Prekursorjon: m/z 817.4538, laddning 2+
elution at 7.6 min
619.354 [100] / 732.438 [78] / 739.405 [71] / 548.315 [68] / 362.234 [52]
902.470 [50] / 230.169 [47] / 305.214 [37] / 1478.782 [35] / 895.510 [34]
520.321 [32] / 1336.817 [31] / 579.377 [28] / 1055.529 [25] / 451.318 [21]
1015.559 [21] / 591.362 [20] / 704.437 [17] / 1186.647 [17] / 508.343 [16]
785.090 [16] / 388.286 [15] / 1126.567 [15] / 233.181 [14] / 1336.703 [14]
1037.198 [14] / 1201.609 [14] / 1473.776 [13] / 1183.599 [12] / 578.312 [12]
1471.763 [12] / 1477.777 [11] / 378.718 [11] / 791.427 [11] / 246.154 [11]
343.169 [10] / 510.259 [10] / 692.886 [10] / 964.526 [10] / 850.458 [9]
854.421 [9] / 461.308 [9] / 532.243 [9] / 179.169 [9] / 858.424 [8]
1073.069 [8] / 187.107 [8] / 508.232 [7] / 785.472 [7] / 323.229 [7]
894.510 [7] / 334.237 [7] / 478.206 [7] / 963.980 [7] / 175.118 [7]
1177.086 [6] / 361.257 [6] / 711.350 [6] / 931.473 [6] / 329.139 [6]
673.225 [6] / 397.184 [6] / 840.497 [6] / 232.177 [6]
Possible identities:
1) [TMTpro]-GWALYC[Carbamidomethyl]AGK[TMTpro] | 0.99
Modified residues: a TMTpro tag on the N-terminus, carbamidomethylation on C6 and a TMTpro tag on K9 | Molecular formula: C63[13C]14H118N14[15N]4O18S | Calculated mass: 1632.8943 Da | Matched intensity: 58% | Cleavages seen: 8 of 8 | From protein: Sepiapterin reductase (SPR, P35270) | Protein positions: 166-174
Interpreted peaks: 619.354 b3, 732.438 b4, 739.405 y4, 548.315 b2, 362.234 b1, 902.470 y5, 305.214 whole tag, 895.510 b5, 520.321 a2, 579.377 y3, 1055.529 b6, 451.318 y1, 1015.559 y6, 591.362 a3, 704.437 a4, 508.343 y2, 1126.567 b7, 1183.599 b8, 334.237 a1

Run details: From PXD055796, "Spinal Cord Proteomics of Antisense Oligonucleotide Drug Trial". Sampled organism(s): Homo sapiens. Conditions of this sample: run type: fraction series; material: spinal cord tissue; extract: high-pH reversed-phase peptide fraction; fraction: 28. Proteolysis was carried out with trypsin. Recorded with HCD fragmentation (instrument: Orbitrap Astral).